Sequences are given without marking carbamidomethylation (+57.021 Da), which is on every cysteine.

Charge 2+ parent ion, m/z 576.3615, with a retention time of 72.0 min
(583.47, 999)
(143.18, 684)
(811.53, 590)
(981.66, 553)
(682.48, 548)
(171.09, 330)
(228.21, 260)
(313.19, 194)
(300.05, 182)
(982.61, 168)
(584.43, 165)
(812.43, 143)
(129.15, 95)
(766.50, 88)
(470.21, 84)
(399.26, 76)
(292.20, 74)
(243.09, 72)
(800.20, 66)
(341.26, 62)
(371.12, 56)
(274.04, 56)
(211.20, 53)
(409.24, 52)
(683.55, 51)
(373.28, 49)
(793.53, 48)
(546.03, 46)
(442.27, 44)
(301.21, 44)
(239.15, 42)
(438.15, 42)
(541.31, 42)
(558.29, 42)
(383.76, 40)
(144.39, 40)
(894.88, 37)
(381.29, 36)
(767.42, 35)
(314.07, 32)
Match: AVGLEVPLVVR
Probability correct: 0.99
Other possibilities: none in contention
Mods: none
Chemical formula: C53H94N14O14
Monoisotopic mass: 1150.7074 Da
Intensity explained: 81%
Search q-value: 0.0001
Protein match: Succinate--CoA ligase [ADP-forming] subunit beta (sucC, A0A1S1P7B2)
Neutral mass: 1150.708 Da
Order taken from the database: A1-V2, P7-L8, V10-R11
Assigned peaks: 143.18 a2; 171.09 b2; 228.21 b3; 274.04 y2; 292.20 y5²⁺; 313.19 a4; 341.26 b4; 373.28 y3; 442.27 a5; 470.21 b5; 583.47 y5; 584.43 y5 M+1; 682.48 y6; 683.55 y6 M+1; 793.53 y7-H2O; 811.53 y7; 812.43 y7 M+1; 981.66 y9; 982.61 y9 M+1

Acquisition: Sample source (organism): Methylorubrum extorquens PA1. Sample conditions: strain: PA1; material: bacterial cells. Proteins were cut into peptides with trypsin. The spectra come from Orbitrap Fusion, and fragmentation was by HCD. Fragment m/z values are accurate only to about 0.5.